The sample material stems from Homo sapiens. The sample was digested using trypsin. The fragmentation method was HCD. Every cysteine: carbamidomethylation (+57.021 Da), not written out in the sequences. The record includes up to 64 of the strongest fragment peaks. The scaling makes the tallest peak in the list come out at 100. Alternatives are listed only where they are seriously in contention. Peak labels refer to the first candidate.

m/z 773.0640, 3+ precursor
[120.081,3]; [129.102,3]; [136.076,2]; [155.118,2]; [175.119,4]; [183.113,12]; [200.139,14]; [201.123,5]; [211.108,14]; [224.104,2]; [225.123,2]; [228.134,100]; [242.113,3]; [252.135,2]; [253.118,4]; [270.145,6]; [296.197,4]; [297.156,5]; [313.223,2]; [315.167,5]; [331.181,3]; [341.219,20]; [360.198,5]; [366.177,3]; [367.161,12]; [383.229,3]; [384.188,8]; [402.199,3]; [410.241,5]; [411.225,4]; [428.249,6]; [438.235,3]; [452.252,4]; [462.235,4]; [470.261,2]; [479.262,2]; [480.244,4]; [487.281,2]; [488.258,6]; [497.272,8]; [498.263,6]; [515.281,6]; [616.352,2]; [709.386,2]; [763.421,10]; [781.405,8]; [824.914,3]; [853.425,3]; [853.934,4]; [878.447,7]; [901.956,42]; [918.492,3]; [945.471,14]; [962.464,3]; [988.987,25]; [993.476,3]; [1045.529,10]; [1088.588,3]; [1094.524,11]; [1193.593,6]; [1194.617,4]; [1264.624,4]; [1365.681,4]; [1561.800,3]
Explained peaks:
175.119,y1 +R
360.198,y3 +GQ
488.258,y4 +Q
616.352,y5 +K
763.421,y6 +F
878.447,y7 +D
993.476,y8 +D
1094.524,y9 +T
1193.593,y10 +V
1264.624,y11 +A
1365.681,y12 +T
1561.800,y14 +PV
781.405,y14²⁺
824.914,y15²⁺ +S
901.956,y17²⁺ +PG
945.471,y18²⁺ +S
988.987,y19²⁺ +S
1045.529,y20²⁺ +I
228.134,b2 +IN
341.219,b3 +I
428.249,b4 +S
515.281,b5 +S
211.108,b2-NH3
410.241,b4-H2O
411.225,b4-NH3
497.272,b5-H2O
200.139,a2
313.223,a3
183.113,int(IS-H2O)
201.123,int(IS)
224.104,int(SPG-H2O)
242.113,int(SPG)
297.156,int(NIS-H2O)
315.167,int(NIS)
402.199,int(NISS)
438.235,int(PGSPV)
120.081,immonium F
Likeliest peptide: INISSPGSPVTAVTDDFKQGQR [confident]
Chemical formula: C99H161N29O35 | Monoisotopic mass: 2316.1710 Da | Share of listed intensity explained: 79% | Protein: Solute carrier family 15 member 1 (SLC15A1, P46059) | Position in protein: 438-459 | Species: Homo sapiens | Neutral mass: 2316.170 Da